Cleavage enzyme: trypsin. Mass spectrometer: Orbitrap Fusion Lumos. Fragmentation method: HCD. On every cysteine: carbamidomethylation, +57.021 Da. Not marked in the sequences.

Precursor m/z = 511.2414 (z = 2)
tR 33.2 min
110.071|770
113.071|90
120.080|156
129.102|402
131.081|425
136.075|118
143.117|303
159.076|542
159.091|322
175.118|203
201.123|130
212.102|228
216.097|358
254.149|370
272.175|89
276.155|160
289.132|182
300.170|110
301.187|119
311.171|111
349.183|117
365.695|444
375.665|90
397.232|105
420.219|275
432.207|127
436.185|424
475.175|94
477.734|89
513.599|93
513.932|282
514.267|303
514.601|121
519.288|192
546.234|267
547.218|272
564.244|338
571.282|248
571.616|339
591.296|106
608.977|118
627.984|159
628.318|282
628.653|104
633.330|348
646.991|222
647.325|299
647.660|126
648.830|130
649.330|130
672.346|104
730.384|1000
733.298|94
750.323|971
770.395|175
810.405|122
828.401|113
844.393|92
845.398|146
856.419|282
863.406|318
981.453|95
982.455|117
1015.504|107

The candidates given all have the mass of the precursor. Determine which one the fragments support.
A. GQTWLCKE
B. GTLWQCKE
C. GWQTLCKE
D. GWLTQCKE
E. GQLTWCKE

Answer: B (GTLWQCKE).

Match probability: 99%
Labelled peaks: 276.155: y(2) +KE | 436.185: y(3) +C | 564.244: y(4) +Q | 750.323: y(5) +W | 375.665: y(5)++ | 863.406: y(6) +L | 432.207: y(6)++ | 159.076: b(2) +GT | 546.234: y(4)-H2O | 547.218: y(4)-NH3 | 733.298: y(5)-NH3 | 845.398: y(6)-H2O | 254.149: b(3)-H2O | 856.419: b(7)-H2O | 131.081: a(2) | 475.175: internal-WQC | 159.091: W immonium